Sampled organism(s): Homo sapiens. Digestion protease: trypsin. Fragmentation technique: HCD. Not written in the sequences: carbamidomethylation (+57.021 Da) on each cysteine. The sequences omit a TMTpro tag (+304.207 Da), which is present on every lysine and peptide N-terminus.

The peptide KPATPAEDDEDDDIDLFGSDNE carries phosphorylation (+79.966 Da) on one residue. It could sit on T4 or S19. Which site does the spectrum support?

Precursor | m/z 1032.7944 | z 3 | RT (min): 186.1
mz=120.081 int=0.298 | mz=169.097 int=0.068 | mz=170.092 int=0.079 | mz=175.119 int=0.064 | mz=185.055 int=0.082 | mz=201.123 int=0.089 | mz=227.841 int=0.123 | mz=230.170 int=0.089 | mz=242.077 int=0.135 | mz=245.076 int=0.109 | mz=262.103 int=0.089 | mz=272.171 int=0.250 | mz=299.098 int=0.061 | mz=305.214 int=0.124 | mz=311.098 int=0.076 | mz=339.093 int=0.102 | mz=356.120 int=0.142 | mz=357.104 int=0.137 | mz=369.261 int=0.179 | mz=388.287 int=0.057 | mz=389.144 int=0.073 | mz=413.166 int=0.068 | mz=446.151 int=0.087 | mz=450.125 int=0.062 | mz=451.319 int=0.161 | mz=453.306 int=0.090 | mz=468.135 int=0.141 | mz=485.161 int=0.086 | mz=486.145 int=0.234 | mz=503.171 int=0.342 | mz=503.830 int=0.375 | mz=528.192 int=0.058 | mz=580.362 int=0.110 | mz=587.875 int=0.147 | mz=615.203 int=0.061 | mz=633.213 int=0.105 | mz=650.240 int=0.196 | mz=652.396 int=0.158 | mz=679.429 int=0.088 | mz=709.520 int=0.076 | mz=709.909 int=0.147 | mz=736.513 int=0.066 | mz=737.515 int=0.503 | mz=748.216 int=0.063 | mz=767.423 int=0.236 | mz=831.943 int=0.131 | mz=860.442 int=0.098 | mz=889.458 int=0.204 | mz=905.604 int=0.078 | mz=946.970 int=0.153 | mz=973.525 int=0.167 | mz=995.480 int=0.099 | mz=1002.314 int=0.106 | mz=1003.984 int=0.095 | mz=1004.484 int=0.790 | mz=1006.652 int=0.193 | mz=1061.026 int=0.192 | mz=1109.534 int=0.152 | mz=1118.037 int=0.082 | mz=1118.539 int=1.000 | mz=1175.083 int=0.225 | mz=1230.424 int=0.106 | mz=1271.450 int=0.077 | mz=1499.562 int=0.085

b4^2 at 503.830, b13^2 at 1004.484 and b15^2 at 1118.539: consistent with S19, not with T4. The site of modification is S19; the peptide is KPATPAEDDEDDDIDLFGS[+79.9663]DNE.

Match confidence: 0.99
Fragment matches: 1118.539: b15^2, 1004.484: b13^2, 737.515: b1, 503.830: b4^2, 503.171: y5-H3PO4, 120.081: imm(F), 767.423: b9^2, 1175.083: b16^2, 889.458: b11^2, 650.240: y6-H3PO4, 1006.652: b4, 1061.026: b14^2, 369.261: b1^2, 652.396: b7^2, 946.970: b12^2, 1109.534: b15-H2O^2, 709.909: b8^2, 587.875: b6^2, 831.943: b10^2, 305.214: intact tag, 245.076: y2-NH3, 995.480: b13-H2O^2, 453.306: b3^2, 262.103: y2, 446.151: y4-H3PO4, 905.604: b3, 709.520: a1, 169.097: internal-PA, 413.166: internal-PAED, 748.216: y6, 528.192: internal-PAEDD